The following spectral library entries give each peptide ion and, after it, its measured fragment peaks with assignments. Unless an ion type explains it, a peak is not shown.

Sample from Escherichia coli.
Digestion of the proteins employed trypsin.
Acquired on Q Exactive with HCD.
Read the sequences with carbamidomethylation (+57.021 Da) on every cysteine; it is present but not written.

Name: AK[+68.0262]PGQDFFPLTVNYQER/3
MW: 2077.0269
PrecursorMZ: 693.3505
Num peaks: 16
101.071 60 Q immonium
120.081 999 F immonium
136.076 171 Y immonium
175.119 210 y1
268.166 306 b2
283.140 138 int(PGQ)
398.167 355 int(PGQD)
545.236 68 int(PGQDF)
595.285 62 y4
665.325 73 b6
709.327 202 y5
812.391 89 b7
909.441 294 y7
959.457 60 b8
1022.526 110 y8
1119.580 418 y9
Chance of being right: 99%